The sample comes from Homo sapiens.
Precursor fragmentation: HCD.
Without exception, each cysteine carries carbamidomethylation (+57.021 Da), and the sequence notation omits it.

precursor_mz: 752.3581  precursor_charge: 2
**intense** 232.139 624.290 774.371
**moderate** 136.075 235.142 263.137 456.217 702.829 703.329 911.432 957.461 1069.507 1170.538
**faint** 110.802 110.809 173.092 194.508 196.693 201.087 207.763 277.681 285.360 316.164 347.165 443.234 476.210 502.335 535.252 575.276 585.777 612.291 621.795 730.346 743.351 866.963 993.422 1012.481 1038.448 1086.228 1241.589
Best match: VYATGTHAQVEDGR (99%)
Elemental formula: C63H98N20O23
Calculated monoisotopic mass: 1502.7114 Da
Error: -6.5 ppm
Share of listed intensity explained: 72%
Source protein: Pyrroline-5-carboxylate reductase 1, mitochondrial (PYCR1, P32322)
Position in protein: 134-147
Matched peaks: Y immonium 136.075, internal-AT 173.092, y2 232.139, a2 235.142, b2 263.137, b3-H2O 316.164, y3 347.165, y8++ 456.217, y4 476.210, y10++ 535.252, y5 575.276, y11++ 585.777, y12-H2O++ 612.291, y13++ 702.829, y6 703.329, b7 730.346, prec-H2O++ 743.351, y7 774.371, y8 911.432, y9 1012.481, y10 1069.507, y11 1170.538, y12 1241.589